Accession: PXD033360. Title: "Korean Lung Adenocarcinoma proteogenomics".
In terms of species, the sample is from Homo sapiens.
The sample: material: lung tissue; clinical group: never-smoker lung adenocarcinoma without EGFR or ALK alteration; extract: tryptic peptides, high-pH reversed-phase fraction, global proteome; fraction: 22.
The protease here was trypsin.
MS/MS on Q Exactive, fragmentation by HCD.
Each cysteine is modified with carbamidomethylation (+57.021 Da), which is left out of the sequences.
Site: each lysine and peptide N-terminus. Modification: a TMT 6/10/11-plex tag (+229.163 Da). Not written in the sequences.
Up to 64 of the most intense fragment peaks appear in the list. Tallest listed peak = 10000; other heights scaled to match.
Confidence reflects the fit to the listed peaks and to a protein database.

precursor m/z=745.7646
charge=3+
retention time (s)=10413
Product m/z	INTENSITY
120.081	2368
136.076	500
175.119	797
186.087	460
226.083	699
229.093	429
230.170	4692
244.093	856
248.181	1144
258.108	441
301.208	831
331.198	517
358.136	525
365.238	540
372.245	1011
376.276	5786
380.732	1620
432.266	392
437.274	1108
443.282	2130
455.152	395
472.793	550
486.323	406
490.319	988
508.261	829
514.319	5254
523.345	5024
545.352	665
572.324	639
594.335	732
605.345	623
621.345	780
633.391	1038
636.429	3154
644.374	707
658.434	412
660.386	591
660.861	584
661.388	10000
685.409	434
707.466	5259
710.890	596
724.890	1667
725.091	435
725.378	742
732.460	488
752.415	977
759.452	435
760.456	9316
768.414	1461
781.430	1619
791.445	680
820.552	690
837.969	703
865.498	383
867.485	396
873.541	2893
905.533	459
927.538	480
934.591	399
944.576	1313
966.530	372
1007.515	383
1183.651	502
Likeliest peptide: AAAAFVLANENNIALFK (confidence 0.99)
PTMs: only the fixed ones
Explained intensity: 70%
Backbone bonds with an ion: 14 of 16
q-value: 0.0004
From protein: Ran-binding protein 6 (RANBP6, O60518)
Residues: 204-220
Taxon: Homo sapiens
Order not shown by the fragments: N9-N11
Marked peaks: 120.081 -> immonium F, 186.087 -> internal AN, 226.083 -> internal NE-H2O, 229.093 -> internal NN, 230.170 -> intact tag, 244.093 -> internal NE, 301.208 -> b1, 358.136 -> internal NEN, 372.245 -> b2, 376.276 -> y1, 443.282 -> b3, 486.323 -> a4, 514.319 -> b4, 523.345 -> y2, 633.391 -> a5, 636.429 -> y3, 661.388 -> b5, 707.466 -> y4, 732.460 -> a6, 760.456 -> b6, 820.552 -> y5, 873.541 -> b7, 934.591 -> y6, 944.576 -> b8